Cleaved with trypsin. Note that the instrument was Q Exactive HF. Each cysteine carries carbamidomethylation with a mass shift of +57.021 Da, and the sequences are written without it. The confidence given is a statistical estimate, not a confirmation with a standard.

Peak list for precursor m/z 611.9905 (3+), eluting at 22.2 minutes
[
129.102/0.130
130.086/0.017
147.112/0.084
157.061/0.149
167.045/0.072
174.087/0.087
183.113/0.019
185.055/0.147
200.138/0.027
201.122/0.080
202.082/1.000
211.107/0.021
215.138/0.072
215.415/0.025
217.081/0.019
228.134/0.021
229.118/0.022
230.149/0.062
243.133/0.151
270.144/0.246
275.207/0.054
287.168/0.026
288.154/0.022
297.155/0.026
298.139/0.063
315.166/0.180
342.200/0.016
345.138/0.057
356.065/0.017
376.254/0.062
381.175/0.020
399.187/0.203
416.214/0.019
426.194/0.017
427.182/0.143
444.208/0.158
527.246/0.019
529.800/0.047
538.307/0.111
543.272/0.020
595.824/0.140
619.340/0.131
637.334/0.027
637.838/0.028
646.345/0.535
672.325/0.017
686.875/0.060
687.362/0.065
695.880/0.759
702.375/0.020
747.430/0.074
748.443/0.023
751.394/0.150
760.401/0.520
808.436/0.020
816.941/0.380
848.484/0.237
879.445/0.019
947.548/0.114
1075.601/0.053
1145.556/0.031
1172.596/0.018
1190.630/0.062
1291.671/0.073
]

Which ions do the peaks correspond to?
147.112 -> y1, 275.207 -> y2, 376.254 -> y3, 619.340 -> y6, 747.430 -> y7, 848.484 -> y8, 947.548 -> y9, 1075.601 -> y10, 538.307 -> y10 2+, 1190.630 -> y11, 595.824 -> y11 2+, 1291.671 -> y12, 646.345 -> y12 2+, 695.880 -> y13 2+, 760.401 -> y14 2+, 816.941 -> y15 2+, 202.082 -> b2, 315.166 -> b3, 444.208 -> b4, 543.272 -> b5, 129.102 -> y1-H2O, 130.086 -> y1-NH3, 529.800 -> y10-NH3 2+, 637.334 -> y12-H2O 2+, 637.838 -> y12-NH3 2+, 686.875 -> y13-H2O 2+, 687.362 -> y13-NH3 2+, 751.394 -> y14-H2O 2+, 808.436 -> y15-NH3 2+, 185.055 -> b2-NH3, 297.155 -> b3-H2O, 298.139 -> b3-NH3, 426.194 -> b4-H2O, 427.182 -> b4-NH3, 174.087 -> a2, 287.168 -> a3, 416.214 -> a4, 183.113 -> internal-VT-H2O, 200.138 -> internal-NL-CO, 201.122 -> internal-VT, 211.107 -> internal-EV-H2O, 215.138 -> internal-LE-CO, 217.081 -> internal-TD, 228.134 -> internal-NL, 229.118 -> internal-EV, 230.149 -> internal-TK, 243.133 -> internal-LE, 342.200 -> internal-LEV, 345.138 -> internal-TDQ

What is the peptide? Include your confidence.
SNLEVTDQVTKGGETKK (very high)

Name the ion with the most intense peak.
The signal at m/z 202.082 is annotated b2: the first 2 residues (SN), charge 1+.

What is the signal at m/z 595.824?
The peak at m/z 595.824 is y11 2+: the last 11 residues (DQVTKGGETKK), charge 2+.